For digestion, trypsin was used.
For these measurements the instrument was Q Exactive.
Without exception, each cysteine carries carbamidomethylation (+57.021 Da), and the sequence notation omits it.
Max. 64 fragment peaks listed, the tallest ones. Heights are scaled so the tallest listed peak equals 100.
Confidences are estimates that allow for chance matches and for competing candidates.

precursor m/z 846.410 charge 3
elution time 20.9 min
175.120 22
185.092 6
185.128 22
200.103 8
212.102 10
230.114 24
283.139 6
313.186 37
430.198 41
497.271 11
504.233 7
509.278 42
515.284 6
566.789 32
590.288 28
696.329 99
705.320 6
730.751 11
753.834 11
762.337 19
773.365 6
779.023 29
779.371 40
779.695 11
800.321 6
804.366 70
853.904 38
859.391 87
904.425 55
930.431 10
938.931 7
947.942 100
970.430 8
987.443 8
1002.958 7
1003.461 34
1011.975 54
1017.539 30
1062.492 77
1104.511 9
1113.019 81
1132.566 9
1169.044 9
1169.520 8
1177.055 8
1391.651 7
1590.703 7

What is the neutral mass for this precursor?
M = (m/z − 1.00728) × 3 = 2536.208 Da.

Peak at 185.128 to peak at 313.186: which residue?
Gap: 128.058 | Match: glutamine (Q) | Residue mass: 128.059

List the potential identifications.
LAQTTQSTVTDGSDDGAATSTTRPR
Estimated confidence: 99%

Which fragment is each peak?
175.120 → y1
1017.539 → y10
509.278 → y10^2
1132.566 → y11
566.789 → y11^2
1391.651 → y14
696.329 → y14^2
753.834 → y15^2
804.366 → y16^2
853.904 → y17^2
904.425 → y18^2
947.942 → y19^2
1011.975 → y20^2
1062.492 → y21^2
1113.019 → y22^2
1177.055 → y23^2
185.128 → b2
313.186 → b3
515.284 → b5
1590.703 → y16-NH3
938.931 → y19-H2O^2
1002.958 → y20-H2O^2
1003.461 → y20-NH3^2
1104.511 → y22-NH3^2
497.271 → b5-H2O
200.103 → int. AQ
212.102 → int. QT-H2O
230.114 → int. QT

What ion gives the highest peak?
The ion y19^2 accounts for m/z 947.942: the last 19 residues (STVTDGSDDGAATSTTRPR), charge 2+.

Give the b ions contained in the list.
b2, b3 and b5.

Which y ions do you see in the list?
y1, y10, y11, y14, y15, y16, y17, y18, y19, y20, y21, y22 and y23.

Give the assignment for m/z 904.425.
mz=904.425; ion=y18^2; description=the last 18 residues (TVTDGSDDGAATSTTRPR), charge 2+